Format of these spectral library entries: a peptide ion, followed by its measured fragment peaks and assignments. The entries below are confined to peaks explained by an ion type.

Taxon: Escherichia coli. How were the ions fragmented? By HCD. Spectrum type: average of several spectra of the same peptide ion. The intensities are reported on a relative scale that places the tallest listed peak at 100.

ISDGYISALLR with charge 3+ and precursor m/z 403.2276
86.097 = 100.0 [L/I immonium] / 131.082 = 10.5 [internal SA-CO] /
136.076 = 27.6 [Y immonium] / 158.092 = 3.3 [y(1)-NH3+] /
159.077 = 5.8 [internal SA] / 173.128 = 3.0 [a(2)+] /
175.119 = 22.8 [y(1)+] / 193.097 = 5.8 [internal GY-CO] /
201.123 = 5.1 [b(2)+] / 203.066 = 3.8 [internal SD] /
221.092 = 3.2 [internal GY] / 260.087 = 10.0 [internal SDG] /
271.176 = 7.2 [y(2)-NH3+] / 288.203 = 13.3 [y(2)+] /
336.118 = 4.4 [internal DGY] / 373.171 = 3.2 [b(4)+] /
401.287 = 22.8 [y(3)+] / 423.151 = 11.8 [internal SDGY] /
472.324 = 19.6 [y(4)+] / 559.356 = 50.9 [y(5)+] /
672.440 = 4.5 [y(6)+]
Match confidence: firm, 99%

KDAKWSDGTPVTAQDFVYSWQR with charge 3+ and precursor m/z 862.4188
101.071 = 48.7 [Q immonium] / 120.081 = 74.5 [F immonium] /
136.075 = 56.1 [Y immonium] / 145.097 = 17.6 [internal TA-CO] /
155.081 = 20.3 [internal TA-H2O] / 159.091 = 79.7 [W immonium] /
169.133 = 76.9 [internal PV-CO] / 173.092 = 22.4 [internal TA] /
173.128 = 22.3 [internal VT-CO] / 175.118 = 49.4 [y(1)+] /
197.128 = 47.1 [internal PV] / 200.102 = 16.5 [internal AQ] /
201.123 = 32.9 [internal VT] / 226.118 = 20.0 [b(2)-H2O+] /
244.092 = 28.6 [internal QD] / 286.151 = 16.6 [y(2)-NH3+] /
443.259 = 21.3 [b(4)+] / 489.256 = 19.0 [y(3)+] /
576.287 = 46.2 [y(4)+] / 739.350 = 100.0 [y(5)+] /
838.418 = 50.0 [y(6)+] / 971.453 = 16.1 [b(9)-H2O+] /
985.486 = 74.3 [y(7)+] / 989.463 = 30.5 [b(9)+] /
1100.510 = 59.3 [y(8)+] / 1228.567 = 26.3 [y(9)+] /
1299.602 = 19.4 [y(10)+] / 1400.656 = 21.3 [y(11)+]
Match confidence: firm, 99%

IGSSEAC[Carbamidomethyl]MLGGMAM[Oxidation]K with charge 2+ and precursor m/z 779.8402
171.113 = 30.5 [b(2)+] / 217.082 = 10.9 [internal SE] /
258.145 = 15.1 [b(3)+] / 294.148 = 23.0 [y(2)+] /
327.166 = 10.7 [b(4)-H2O+] / 365.185 = 26.9 [y(3)+] /
546.270 = 34.5 [y(6)-CH4SO+] / 553.247 = 21.3 [y(5)+] /
610.269 = 100.0 [y(6)+] / 659.357 = 18.1 [y(7)-CH4SO+] /
723.354 = 50.3 [y(7)+] / 770.832 = 10.3 [parent-H2O++] /
790.397 = 18.3 [y(8)-CH4SO+] / 854.392 = 42.5 [y(8)+] /
950.424 = 33.0 [y(9)-CH4SO+] / 1014.422 = 65.1 [y(9)+] /
1021.463 = 31.9 [y(10)-CH4SO+] / 1085.461 = 61.8 [y(10)+] /
1150.503 = 12.0 [y(11)-CH4SO+] / 1214.504 = 19.8 [y(11)+] /
1301.538 = 13.3 [y(12)+] / 1381.591 = 10.3 [y(14)-CH4SO+] /
1445.590 = 18.3 [y(14)+]
Match confidence: firm, 98%